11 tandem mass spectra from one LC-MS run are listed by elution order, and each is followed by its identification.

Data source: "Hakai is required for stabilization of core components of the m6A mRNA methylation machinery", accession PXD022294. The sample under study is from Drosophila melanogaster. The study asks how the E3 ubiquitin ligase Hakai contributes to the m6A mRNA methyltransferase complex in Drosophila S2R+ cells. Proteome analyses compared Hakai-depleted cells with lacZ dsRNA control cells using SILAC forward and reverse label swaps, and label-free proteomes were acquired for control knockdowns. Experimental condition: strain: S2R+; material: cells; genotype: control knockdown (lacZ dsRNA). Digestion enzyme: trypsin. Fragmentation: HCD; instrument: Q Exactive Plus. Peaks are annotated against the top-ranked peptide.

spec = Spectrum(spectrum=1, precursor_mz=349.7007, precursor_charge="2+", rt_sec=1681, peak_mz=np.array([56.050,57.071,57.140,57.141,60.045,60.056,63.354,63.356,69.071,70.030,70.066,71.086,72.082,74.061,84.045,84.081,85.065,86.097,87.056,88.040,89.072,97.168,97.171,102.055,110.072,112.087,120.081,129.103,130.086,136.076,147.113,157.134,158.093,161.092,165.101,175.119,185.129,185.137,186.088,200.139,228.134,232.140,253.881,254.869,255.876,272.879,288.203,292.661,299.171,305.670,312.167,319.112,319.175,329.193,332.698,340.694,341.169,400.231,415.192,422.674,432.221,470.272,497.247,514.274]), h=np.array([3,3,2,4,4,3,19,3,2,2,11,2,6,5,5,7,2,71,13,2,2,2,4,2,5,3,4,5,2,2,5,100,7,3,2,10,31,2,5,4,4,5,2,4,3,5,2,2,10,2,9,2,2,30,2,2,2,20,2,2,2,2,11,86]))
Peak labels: 70.066 = P immonium, 86.097 = L/I immonium, 87.056 = N immonium, 112.087 = R-NH3 immonium, 157.134 = a2, 158.093 = y1-NH3, 175.119 = y1, 185.129 = b2, 186.088 = internal-NA, 200.139 = internal-LN-CO, 228.134 = internal-LN, 232.140 = y2, 299.171 = b3, 305.670 = y6-NH3^2+, 312.167 = y3-NH3, 329.193 = y3, 340.694 = p-H2O^2+, 400.231 = y4, 497.247 = y5-NH3, 514.274 = y5
Likeliest peptide: ALNAPGR
Probability correct: 99%

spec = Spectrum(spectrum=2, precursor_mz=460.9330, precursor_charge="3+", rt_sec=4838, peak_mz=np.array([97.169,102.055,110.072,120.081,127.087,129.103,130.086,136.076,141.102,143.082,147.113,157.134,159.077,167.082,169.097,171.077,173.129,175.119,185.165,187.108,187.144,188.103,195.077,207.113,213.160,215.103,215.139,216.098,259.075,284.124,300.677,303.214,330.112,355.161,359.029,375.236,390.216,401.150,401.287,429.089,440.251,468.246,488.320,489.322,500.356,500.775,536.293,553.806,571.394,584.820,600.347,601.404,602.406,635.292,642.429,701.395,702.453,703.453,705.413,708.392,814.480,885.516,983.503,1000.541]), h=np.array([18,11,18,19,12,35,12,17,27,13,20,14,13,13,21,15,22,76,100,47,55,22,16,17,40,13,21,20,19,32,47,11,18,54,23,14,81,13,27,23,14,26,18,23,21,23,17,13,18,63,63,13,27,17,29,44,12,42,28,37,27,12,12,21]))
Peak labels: 102.055 = E immonium, 175.119 = y1, 185.165 = a2, 213.160 = b2, 284.124 = internal-PAD, 300.677 = y5^2+, 303.214 = y2, 355.161 = internal-PADA, 390.216 = y11^3+, 468.246 = internal-PADAI, 500.775 = y9^2+, 536.293 = y10^2+, 584.820 = y11^2+, 600.347 = y5, 701.395 = y6, 814.480 = y7, 885.516 = y8, 1000.541 = y9
Likeliest peptide: IVPADAITPAEKR
Probability correct: 99%

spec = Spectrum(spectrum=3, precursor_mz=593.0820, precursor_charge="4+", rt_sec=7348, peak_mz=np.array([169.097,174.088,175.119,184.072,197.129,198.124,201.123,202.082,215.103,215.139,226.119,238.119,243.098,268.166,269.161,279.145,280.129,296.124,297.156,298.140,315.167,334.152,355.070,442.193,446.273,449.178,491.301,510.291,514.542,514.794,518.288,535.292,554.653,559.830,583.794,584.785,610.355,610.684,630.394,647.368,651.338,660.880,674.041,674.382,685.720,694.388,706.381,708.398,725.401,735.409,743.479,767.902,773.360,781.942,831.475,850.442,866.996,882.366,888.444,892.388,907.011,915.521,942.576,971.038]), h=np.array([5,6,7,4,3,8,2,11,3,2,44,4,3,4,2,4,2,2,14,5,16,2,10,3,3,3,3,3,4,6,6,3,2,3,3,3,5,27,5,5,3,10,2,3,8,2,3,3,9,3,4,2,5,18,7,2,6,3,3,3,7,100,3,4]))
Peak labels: 169.097 = internal-PA, 174.088 = a2, 175.119 = y1, 184.072 = b2-H2O, 198.124 = internal-PQ-CO, 201.123 = internal-SI, 202.082 = b2, 226.119 = internal-PQ, 268.166 = internal-PAV, 297.156 = b3-H2O, 298.140 = b3-NH3, 315.167 = b3, 491.301 = y9^2+, 510.291 = internal-PAVLE, 514.542 = y19^4+, 514.794 = y19^4+ isotope, 554.653 = y15^3+, 559.830 = y10^2+, 610.355 = y11^2+, 610.684 = y17^3+, 660.880 = y12^2+, 685.720 = y19^3+, 725.401 = y13^2+, 781.942 = y14^2+, 831.475 = y15^2+, 866.996 = y16^2+, 907.011 = y17-NH3^2+, 915.521 = y17^2+, 971.038 = y18-NH3^2+
Likeliest peptide: NSIPQPAVLETTHNGVVARPLR
Probability correct: 99%

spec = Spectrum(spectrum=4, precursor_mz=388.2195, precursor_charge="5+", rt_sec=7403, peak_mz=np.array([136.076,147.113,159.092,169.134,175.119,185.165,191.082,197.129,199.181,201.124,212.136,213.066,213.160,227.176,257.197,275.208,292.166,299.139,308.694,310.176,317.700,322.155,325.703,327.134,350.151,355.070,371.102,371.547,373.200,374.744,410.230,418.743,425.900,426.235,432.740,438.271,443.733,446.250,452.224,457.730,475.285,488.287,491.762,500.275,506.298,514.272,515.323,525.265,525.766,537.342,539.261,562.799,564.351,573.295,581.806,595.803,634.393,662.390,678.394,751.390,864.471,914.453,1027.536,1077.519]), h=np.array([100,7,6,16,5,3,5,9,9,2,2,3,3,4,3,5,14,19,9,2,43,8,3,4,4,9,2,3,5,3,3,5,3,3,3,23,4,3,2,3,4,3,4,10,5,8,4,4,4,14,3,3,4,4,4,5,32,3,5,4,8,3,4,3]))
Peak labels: 136.076 = Y immonium, 147.113 = y1, 159.092 = W immonium, 169.134 = internal-PV-CO, 197.129 = internal-PV, 199.181 = internal-IL-CO, 212.136 = y5^3+, 227.176 = internal-IL, 257.197 = y2-H2O, 275.208 = y2, 292.166 = internal-YK, 299.139 = a2, 317.700 = y5^2+, 322.155 = internal-YW-CO, 327.134 = b2, 350.151 = internal-YW, 438.271 = y3, 452.224 = internal-GHKE, 488.287 = internal-PVYK, 537.342 = y4, 539.261 = b8^2+, 595.803 = b9^2+, 634.393 = y5, 1077.519 = b8
Likeliest peptide: YYWGHKEILIPVYKK
Probability correct: 99%

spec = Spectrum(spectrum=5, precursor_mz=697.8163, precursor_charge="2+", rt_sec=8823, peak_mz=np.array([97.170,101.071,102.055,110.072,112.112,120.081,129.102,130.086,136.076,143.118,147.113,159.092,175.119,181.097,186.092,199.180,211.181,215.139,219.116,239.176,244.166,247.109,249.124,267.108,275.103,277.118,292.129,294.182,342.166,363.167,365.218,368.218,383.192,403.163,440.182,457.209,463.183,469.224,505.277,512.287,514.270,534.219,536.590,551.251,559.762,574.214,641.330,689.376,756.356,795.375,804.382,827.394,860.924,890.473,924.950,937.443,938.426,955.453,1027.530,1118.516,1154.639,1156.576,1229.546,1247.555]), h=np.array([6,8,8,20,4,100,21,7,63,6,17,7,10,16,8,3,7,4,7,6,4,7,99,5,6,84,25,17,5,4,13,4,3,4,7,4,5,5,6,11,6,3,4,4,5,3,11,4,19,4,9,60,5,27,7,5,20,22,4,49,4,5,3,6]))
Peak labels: 101.071 = Q immonium, 102.055 = E immonium, 120.081 = F immonium, 129.102 = y1-H2O, 130.086 = y1-NH3, 136.076 = Y immonium, 147.113 = y1, 249.124 = a2, 277.118 = b2, 292.129 = internal-YQ, 294.182 = y2, 363.167 = internal-YQA, 365.218 = y3, 440.182 = b3, 463.183 = internal-ADEF, 469.224 = y8-H2O^2+, 512.287 = y4, 551.251 = y9-NH3^2+, 559.762 = y9^2+, 641.330 = y5, 756.356 = y6, 827.394 = y7, 937.443 = y8-H2O, 938.426 = y8-NH3, 955.453 = y8, 1118.516 = y9, 1229.546 = y10-H2O, 1247.555 = y10
Likeliest peptide: FEYQADEFAFK
Probability correct: 99%

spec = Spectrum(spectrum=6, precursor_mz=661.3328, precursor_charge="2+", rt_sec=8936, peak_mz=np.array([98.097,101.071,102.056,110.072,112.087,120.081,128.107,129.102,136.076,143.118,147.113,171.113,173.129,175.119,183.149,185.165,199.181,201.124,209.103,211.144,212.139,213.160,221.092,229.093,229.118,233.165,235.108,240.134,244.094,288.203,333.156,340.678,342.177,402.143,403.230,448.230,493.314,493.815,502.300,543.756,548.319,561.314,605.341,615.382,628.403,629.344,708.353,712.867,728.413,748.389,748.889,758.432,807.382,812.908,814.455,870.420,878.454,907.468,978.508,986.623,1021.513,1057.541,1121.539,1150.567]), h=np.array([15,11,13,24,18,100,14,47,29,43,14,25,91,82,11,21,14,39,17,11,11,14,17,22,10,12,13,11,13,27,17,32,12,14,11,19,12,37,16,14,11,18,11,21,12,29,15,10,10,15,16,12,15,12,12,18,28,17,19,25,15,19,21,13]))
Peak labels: 101.071 = Q immonium, 112.087 = R-NH3 immonium, 173.129 = a2, 175.119 = y1, 201.124 = b2, 448.230 = y3, 561.314 = y4, 708.353 = y5, 814.455 = y7-CH4SO, 878.454 = y7, 1057.541 = y9-CH4SO, 1121.539 = y9
Likeliest peptide: SIDQGLM[Oxidation]LSWR
Probability correct: 99%

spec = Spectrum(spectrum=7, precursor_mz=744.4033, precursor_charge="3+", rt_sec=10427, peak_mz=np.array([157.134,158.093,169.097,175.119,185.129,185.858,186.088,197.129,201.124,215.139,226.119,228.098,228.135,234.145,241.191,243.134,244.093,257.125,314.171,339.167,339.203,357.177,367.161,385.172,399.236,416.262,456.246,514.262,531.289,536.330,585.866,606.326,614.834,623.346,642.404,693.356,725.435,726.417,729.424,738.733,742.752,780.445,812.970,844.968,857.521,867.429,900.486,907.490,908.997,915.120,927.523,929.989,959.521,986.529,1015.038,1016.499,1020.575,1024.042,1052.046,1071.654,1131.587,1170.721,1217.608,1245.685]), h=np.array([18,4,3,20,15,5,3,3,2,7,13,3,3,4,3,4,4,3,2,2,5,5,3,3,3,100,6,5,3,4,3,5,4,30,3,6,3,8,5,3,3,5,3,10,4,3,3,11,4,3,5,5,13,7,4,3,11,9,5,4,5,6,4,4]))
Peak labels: 157.134 = a2, 158.093 = y1-NH3, 175.119 = y1, 185.129 = b2, 314.171 = b3, 536.330 = y9^2+, 585.866 = y10^2+, 642.404 = y11^2+, 729.424 = y6, 738.733 = p-NH3^3+, 780.445 = y13^2+, 812.970 = y14-CH4SO^2+, 844.968 = y14^2+, 857.521 = y7, 900.486 = y15-NH3^2+, 908.997 = y15^2+, 927.523 = y16-CH4SO^2+, 959.521 = y16^2+, 1015.038 = y17-H2O^2+, 1024.042 = y17^2+, 1071.654 = y9, 1170.721 = y10
Likeliest peptide: ALETQEM[Oxidation]EIVTLKEQLAIR
Probability correct: 99%

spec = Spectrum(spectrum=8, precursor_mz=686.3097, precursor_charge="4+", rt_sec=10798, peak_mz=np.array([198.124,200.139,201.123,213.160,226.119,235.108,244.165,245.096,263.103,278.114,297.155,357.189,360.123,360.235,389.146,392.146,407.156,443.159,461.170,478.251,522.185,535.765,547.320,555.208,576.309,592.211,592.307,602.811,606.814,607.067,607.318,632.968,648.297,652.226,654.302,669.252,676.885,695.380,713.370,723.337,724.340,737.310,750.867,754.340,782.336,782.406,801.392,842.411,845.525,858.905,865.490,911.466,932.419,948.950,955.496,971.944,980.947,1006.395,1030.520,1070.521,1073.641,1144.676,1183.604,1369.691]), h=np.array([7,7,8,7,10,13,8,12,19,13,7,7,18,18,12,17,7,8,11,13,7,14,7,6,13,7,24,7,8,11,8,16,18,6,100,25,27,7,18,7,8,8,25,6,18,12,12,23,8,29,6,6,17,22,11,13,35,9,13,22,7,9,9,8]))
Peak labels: 235.108 = a2, 245.096 = internal-PM[Oxidation], 263.103 = b2, 278.114 = internal-YN, 357.189 = y6^2+, 360.123 = internal-PM[Oxidation]D, 360.235 = y3, 389.146 = internal-EYN-H2O, 392.146 = b3, 407.156 = internal-EYN, 461.170 = internal-PM[Oxidation]DT, 478.251 = y8^2+, 522.185 = internal-DEYN, 535.765 = y9^2+, 555.208 = b4, 576.309 = y5, 592.211 = internal-PM[Oxidation]DTM, 592.307 = y10^2+, 652.226 = b5-NH3, 654.302 = y16^3+, 669.252 = b5, 713.370 = y6, 750.867 = y12^2+, 754.340 = a6, 782.336 = b6, 801.392 = y13^2+, 842.411 = y7, 858.905 = y14^2+, 932.419 = y15^2+, 948.950 = y16-CH4SO^2+, 955.496 = y8, 971.944 = y16-H2O^2+, 980.947 = y16^2+, 1070.521 = y9, 1183.604 = y10, 1369.691 = y11
Likeliest peptide: FDEYNIPM[Oxidation]DTMWLDIEHTDGKR
Probability correct: 99%

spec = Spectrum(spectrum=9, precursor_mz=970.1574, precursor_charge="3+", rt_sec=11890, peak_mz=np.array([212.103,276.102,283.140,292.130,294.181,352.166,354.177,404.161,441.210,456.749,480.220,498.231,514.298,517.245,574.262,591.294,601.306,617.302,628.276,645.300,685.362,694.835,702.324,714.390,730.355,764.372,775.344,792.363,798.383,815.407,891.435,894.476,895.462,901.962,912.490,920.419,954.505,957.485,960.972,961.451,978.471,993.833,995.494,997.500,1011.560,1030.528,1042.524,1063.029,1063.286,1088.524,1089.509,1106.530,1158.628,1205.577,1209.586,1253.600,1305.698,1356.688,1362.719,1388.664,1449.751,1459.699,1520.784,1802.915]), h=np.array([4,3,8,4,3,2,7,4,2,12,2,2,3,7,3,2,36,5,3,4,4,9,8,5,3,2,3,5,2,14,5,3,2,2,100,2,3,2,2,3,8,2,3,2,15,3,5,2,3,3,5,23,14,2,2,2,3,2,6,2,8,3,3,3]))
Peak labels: 212.103 = b2-CH4SO, 276.102 = b2, 283.140 = internal-PNA, 292.130 = internal-YQ, 352.166 = internal-GFF, 354.177 = internal-PNAA, 404.161 = b3, 441.210 = internal-PNAAS, 456.749 = y8^2+, 498.231 = internal-PNAASG, 517.245 = b4, 574.262 = b5, 601.306 = y5, 702.324 = b6, 714.390 = y6, 798.383 = b7-NH3, 815.407 = b7, 894.476 = y8-H2O, 895.462 = y8-NH3, 901.962 = y17^2+, 912.490 = y8, 957.485 = y18-NH3^2+, 961.451 = b8-NH3, 978.471 = b8, 1011.560 = y9, 1088.524 = b9-H2O, 1089.509 = b9-NH3, 1106.530 = b9, 1158.628 = y10, 1305.698 = y11, 1362.719 = y12, 1388.664 = b12, 1449.751 = y13, 1459.699 = b13, 1520.784 = y14, 1802.915 = y17
Likeliest peptide: M[Oxidation]QQLGQIYQPNAASGFFVPTLPSNQR
Probability correct: 90%

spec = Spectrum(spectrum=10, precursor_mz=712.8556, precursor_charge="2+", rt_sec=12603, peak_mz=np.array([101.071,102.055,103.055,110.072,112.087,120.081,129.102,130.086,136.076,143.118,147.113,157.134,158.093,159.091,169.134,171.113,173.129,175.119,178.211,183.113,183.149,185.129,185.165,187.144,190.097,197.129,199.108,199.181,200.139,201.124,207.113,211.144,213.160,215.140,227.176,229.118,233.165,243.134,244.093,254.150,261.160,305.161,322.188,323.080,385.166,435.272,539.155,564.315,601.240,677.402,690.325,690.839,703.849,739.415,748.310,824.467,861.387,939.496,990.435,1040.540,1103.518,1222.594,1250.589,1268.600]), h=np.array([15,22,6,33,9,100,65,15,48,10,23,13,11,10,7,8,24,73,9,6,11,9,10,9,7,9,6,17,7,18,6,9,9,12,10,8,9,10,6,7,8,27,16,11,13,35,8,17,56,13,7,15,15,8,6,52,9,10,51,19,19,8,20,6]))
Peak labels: 102.055 = E immonium, 112.087 = R-NH3 immonium, 120.081 = F immonium, 158.093 = y1-NH3, 175.119 = y1, 215.140 = internal-LE-CO, 233.165 = internal-FL-CO, 243.134 = internal-LE, 261.160 = internal-FL, 305.161 = y2-NH3, 322.188 = y2, 385.166 = b2, 435.272 = y3, 564.315 = y4, 601.240 = b4, 677.402 = y5, 703.849 = p-H2O^2+, 748.310 = b5, 824.467 = y6, 861.387 = b6, 939.496 = y7, 990.435 = b7, 1040.540 = y8, 1103.518 = b8, 1222.594 = a9, 1250.589 = b9
Likeliest peptide: C[Nethylmaleimide]RTDFLEIFR
Probability correct: 99%

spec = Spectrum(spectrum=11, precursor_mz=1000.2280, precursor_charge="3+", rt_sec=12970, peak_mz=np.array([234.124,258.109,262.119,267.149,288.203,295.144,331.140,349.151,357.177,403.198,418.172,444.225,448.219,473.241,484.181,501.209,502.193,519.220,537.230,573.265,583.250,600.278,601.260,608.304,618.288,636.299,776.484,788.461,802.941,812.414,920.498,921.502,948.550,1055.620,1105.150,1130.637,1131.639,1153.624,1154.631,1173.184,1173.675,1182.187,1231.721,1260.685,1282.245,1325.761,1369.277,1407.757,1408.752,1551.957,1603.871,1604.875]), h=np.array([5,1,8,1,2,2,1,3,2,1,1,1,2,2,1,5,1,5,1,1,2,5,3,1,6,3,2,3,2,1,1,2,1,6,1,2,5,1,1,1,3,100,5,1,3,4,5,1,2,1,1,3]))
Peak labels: 234.124 = a2, 262.119 = b2, 288.203 = y2, 331.140 = b3-H2O, 349.151 = b3, 418.172 = b4-H2O, 519.220 = b5-H2O, 537.230 = b5, 608.304 = a6, 618.288 = b6-H2O, 636.299 = b6, 776.484 = y13^2+, 948.550 = y16^2+, 1055.620 = y18^2+, 1105.150 = y19^2+, 1173.184 = y21-H2O^2+, 1173.675 = y21-NH3^2+, 1182.187 = y21^2+, 1231.721 = y22^2+, 1282.245 = y23^2+, 1325.761 = y24^2+, 1369.277 = y25^2+, 1551.957 = y13
Likeliest peptide: NFSSTVPGVITTQDELVLLALINRELR
Probability correct: 90%